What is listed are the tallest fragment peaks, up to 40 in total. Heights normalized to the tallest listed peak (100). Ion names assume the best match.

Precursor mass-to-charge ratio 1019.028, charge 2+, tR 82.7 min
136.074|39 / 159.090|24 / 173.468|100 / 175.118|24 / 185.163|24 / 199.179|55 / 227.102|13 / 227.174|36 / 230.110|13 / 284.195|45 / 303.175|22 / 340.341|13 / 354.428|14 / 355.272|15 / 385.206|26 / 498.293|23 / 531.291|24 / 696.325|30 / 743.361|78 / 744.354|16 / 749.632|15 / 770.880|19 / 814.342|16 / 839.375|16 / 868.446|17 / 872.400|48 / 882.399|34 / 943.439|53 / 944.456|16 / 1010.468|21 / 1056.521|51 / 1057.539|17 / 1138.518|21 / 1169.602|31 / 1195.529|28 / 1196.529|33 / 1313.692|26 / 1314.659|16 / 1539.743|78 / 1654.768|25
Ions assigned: {"175.118": "y1", "199.179": "a2", "227.102": "int. PE", "227.174": "b2", "284.195": "b3", "385.206": "int. IGVD", "498.293": "b5", "531.291": "y4", "743.361": "y6", "868.446": "b9", "872.400": "y7", "943.439": "y8", "1056.521": "y9", "1169.602": "y10", "1539.743": "y14", "1654.768": "y15"}
Suggested sequence: IIGVDPEGSILAEPDELNR (confidence 0.99)
Modifications: none | Molecular formula: C88H145N23O32 | Monoisotopic mass: 2036.0426 Da | Share of listed intensity explained: 52% | Backbone bonds with an ion: 11 of 18 | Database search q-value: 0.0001 | Neutral mass: 2036.041 Da | Order not fixed by the main ion series: P6-S9, P14-D15, E16-N18

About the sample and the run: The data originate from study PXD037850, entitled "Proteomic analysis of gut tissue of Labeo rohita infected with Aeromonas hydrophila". The analysed material came from Labeo rohita. Experimental condition: material: intestine tissue; treatment: vehicle (PBS injection); time: 48 hours post infection. Proteins were cut into peptides with trypsin. These are HCD spectra acquired on Orbitrap Fusion.